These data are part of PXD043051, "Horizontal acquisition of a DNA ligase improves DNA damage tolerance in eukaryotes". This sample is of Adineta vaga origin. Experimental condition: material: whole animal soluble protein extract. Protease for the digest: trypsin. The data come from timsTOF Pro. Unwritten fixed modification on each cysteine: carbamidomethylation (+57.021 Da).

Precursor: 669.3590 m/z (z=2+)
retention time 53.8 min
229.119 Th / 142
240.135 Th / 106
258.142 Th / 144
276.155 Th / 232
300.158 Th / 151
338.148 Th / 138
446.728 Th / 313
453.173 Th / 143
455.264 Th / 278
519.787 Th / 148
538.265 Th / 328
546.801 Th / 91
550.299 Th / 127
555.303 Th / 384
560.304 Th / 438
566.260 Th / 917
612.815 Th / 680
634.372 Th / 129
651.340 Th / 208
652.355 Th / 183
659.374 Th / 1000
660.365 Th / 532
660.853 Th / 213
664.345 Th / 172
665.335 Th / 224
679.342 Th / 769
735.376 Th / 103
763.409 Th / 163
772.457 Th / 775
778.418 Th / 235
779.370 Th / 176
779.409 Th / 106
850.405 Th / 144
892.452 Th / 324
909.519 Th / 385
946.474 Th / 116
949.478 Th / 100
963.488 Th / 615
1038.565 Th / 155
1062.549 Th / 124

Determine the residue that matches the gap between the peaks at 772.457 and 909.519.
Difference 137.062, in line with histidine (H) (residue mass 137.059).

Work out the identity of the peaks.
276.16 = y2+; 560.30 = y5+; 659.37 = y6+; 772.46 = y7+; 909.52 = y8+; 455.26 = y8++; 1038.57 = y9+; 519.79 = y9++; 555.30 = y10++; 612.82 = y11++; 229.12 = b2+; 300.16 = b3+; 566.26 = b5+; 679.34 = b6+; 778.42 = b7+; 892.45 = b8+; 446.73 = b8++; 963.49 = b9+; 1062.55 = b10+; 258.14 = y2-H2O+; 946.47 = b9-NH3+; 538.27 = a5+; 660.85 = precursor-NH3++; 338.15 = int(AEH); 453.17 = int(DAEH)

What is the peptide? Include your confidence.
IDAEHIVNAVEK
P(correct): 99%

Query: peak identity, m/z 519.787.
m/z 519.787, ion y9++, the last 9 residues (EHIVNAVEK), charge 2+.

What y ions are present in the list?
y2, y5, y6, y7, y8, y9, y10 and y11.